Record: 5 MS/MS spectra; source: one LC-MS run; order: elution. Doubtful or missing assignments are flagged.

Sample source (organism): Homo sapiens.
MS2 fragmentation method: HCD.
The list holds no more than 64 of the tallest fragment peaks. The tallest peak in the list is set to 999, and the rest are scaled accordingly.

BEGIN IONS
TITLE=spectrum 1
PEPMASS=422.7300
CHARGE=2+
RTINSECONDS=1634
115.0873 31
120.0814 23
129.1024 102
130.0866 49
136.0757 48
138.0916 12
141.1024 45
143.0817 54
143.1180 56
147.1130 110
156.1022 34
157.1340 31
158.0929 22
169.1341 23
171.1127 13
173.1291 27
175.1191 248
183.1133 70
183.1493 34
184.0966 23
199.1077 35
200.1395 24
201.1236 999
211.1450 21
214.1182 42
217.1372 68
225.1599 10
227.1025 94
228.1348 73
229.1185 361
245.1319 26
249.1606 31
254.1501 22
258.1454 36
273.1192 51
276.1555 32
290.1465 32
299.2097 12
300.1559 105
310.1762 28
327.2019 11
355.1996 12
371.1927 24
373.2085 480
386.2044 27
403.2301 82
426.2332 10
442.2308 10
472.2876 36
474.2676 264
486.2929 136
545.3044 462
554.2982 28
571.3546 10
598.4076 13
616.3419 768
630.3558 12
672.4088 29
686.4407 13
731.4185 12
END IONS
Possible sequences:
  DLAAAIDR	80%
  DIAAALDR	20%
Fragment annotation, taking the likeliest candidate:
- int. AA-CO, 115.0873
- int. AA, 143.0817
- y1-NH3, 158.0929
- y1, 175.1191
- a2, 201.1236
- int. AAA, 214.1182
- b2, 229.1185
- y2-NH3, 273.1192
- y2, 290.1465
- b3, 300.1559
- int. LAAA, 327.2019
- b4, 371.1927
- y3-NH3, 386.2044
- y3, 403.2301
- b5, 442.2308
- y4, 474.2676
- y5, 545.3044
- y6, 616.3419

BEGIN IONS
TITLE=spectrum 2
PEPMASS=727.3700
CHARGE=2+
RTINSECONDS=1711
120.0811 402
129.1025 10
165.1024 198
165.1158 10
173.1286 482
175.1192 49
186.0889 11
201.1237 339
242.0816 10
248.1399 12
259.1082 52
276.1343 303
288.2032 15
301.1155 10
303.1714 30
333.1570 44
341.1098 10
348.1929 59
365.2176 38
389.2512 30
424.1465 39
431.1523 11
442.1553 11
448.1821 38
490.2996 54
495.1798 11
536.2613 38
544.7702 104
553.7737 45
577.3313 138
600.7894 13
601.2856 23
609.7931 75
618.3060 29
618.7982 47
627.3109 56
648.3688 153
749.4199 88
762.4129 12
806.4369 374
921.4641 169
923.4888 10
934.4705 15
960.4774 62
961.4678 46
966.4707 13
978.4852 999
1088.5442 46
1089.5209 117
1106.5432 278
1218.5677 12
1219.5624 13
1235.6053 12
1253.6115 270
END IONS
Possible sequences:
  TVFQGDGTASTTLR	99%
Fragment annotation:
- imm. F, 120.0811
- a2, 173.1286
- y1, 175.1192
- int. QG, 186.0889
- b2, 201.1237
- int. FQ-CO, 248.1399
- int. FQ, 276.1343
- y2, 288.2032
- int. QGD, 301.1155
- int. FQG, 333.1570
- b3, 348.1929
- y3, 389.2512
- int. FQGD, 448.1821
- y4, 490.2996
- y11-H2O++, 544.7702
- y11++, 553.7737
- y5, 577.3313
- y12-H2O++, 618.3060
- y12-NH3++, 618.7982
- y12++, 627.3109
- y6, 648.3688
- y7, 749.4199
- y8, 806.4369
- y9, 921.4641
- y10-H2O, 960.4774
- y10-NH3, 961.4678
- y10, 978.4852
- y11-H2O, 1088.5442
- y11-NH3, 1089.5209
- y11, 1106.5432
- y12-H2O, 1235.6053
- y12, 1253.6115

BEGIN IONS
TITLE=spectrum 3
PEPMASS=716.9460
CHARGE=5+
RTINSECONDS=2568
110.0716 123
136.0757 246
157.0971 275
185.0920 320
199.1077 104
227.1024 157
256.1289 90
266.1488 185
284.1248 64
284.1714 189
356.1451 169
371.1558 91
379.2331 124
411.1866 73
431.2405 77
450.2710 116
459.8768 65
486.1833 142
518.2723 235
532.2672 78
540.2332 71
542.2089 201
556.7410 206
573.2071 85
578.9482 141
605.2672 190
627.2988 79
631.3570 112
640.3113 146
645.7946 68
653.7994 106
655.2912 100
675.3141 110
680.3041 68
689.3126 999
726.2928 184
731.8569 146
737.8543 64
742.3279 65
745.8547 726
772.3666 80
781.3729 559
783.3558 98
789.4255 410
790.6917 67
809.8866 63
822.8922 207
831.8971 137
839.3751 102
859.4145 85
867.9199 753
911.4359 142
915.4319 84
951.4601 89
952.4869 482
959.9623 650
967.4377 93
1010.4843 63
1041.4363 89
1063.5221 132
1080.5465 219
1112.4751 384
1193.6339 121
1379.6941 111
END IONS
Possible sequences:
  SPADDSPPHHAPPALATPSPEEGEIQYASLSFHK	99%
Fragment annotation:
- imm. H, 110.0716
- imm. Y, 136.0757
- a2, 157.0971
- b2, 185.0920
- int. TP, 199.1077
- int. PE, 227.1024
- b3, 256.1289
- int. APP, 266.1488
- int. PAD, 284.1248
- y2, 284.1714
- int. PEE, 356.1451
- b4, 371.1558
- int. PPAL, 379.2331
- int. PSPE, 411.1866
- y3, 431.2405
- int. PPALA, 450.2710
- b14+++, 459.8768
- b5, 486.1833
- y4, 518.2723
- y9-NH3++, 532.2672
- int. PSPEE, 540.2332
- int. PEEGE, 542.2089
- b11++, 556.7410
- y15+++, 578.9482
- b12++, 605.2672
- y5, 631.3570
- y17+++, 640.3113
- b13++, 653.7994
- int. PEEGEI, 655.2912
- b14-H2O++, 680.3041
- b14++, 689.3126
- b15++, 745.8547
- b16-H2O++, 772.3666
- b16++, 781.3729
- y7, 789.4255
- b17-H2O++, 822.8922
- b17++, 831.8971
- y15-NH3++, 859.4145
- y15++, 867.9199
- y16++, 911.4359
- y8, 952.4869
- y17++, 959.9623
- y18++, 1010.4843
- b10, 1041.4363
- y9-NH3, 1063.5221
- y9, 1080.5465
- b11, 1112.4751
- y10, 1193.6339
- y12, 1379.6941

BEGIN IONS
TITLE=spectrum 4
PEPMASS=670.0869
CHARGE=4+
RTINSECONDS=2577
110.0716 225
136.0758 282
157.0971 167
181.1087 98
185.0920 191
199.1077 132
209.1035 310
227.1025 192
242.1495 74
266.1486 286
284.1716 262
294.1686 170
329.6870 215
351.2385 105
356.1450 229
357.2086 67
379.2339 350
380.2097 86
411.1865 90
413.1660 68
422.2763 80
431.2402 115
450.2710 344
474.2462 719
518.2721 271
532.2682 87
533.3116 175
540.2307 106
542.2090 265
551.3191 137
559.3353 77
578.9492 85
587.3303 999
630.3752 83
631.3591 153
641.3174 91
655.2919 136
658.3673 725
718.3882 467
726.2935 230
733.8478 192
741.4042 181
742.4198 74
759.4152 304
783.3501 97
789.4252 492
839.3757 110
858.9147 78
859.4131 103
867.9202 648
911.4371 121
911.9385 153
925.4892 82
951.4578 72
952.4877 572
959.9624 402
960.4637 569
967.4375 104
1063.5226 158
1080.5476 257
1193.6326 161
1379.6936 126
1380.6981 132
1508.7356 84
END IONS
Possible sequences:
  HAPPALATPSPEEGEIQYASLSFHK	99%
Fragment annotation:
- imm. H, 110.0716
- imm. Y, 136.0758
- int. PS-CO, 157.0971
- a2, 181.1087
- int. PS, 185.0920
- int. TP, 199.1077
- b2, 209.1035
- int. PE, 227.1025
- int. IQ, 242.1495
- int. APP, 266.1486
- y2, 284.1716
- b6++, 294.1686
- b7++, 329.6870
- int. PEE, 356.1450
- int. PPAL, 379.2339
- b8++, 380.2097
- int. PSPE, 411.1865
- int. PEEG, 413.1660
- y3, 431.2402
- int. PPALA, 450.2710
- b5, 474.2462
- y4, 518.2721
- y9-NH3++, 532.2682
- int. PSPEE, 540.2307
- int. PEEGE, 542.2090
- int. PPALAT, 551.3191
- a6, 559.3353
- y15+++, 578.9492
- b6, 587.3303
- a7, 630.3752
- y5, 631.3591
- int. PEEGEI, 655.2919
- b7, 658.3673
- y6, 718.3882
- b15-H2O++, 733.8478
- b8-H2O, 741.4042
- b8, 759.4152
- y7, 789.4252
- y15-H2O++, 858.9147
- y15-NH3++, 859.4131
- y15++, 867.9202
- y16++, 911.4371
- y16++ iso1, 911.9385
- b10-H2O, 925.4892
- y17-NH3++, 951.4578
- y8, 952.4877
- y17++, 959.9624
- y17++ iso1, 960.4637
- y9-NH3, 1063.5226
- y9, 1080.5476
- y10, 1193.6326
- y12, 1379.6936
- y12 iso1, 1380.6981
- y13, 1508.7356

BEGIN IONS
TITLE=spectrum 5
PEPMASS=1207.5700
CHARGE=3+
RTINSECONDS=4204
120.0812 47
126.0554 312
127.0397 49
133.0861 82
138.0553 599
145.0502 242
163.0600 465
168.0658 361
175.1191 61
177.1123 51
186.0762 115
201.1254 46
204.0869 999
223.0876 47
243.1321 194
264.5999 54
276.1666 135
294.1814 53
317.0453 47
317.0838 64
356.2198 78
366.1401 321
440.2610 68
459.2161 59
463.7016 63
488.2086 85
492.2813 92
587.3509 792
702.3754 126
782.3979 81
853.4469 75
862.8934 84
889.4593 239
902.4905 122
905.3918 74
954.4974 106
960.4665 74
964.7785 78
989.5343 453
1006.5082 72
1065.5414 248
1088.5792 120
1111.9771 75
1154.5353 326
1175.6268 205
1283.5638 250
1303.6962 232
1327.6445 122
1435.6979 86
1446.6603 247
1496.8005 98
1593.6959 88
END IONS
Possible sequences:
  LTC(+57.02)SVPWAC(+57.02)EQ(+0.98)GTPPTITWMGASVSSLDPTITR	55%
  LTC(+57.02)SVPWAC(+57.02)EQGTPPTITWMGASVSSLDPTITR via the M+1 peak	35%
A deamidated peptide is hard to tell from a heavier isotope of the unmodified one.
Fragment annotation, taking the likeliest candidate:
- y1, 175.1191
- y2, 276.1666
- y5++, 294.1814
- y5, 587.3509
- y6, 702.3754
- y8, 902.4905
- y9, 989.5343
- y20++, 1065.5414
- y10, 1088.5792
- y11, 1175.6268
- y13, 1303.6962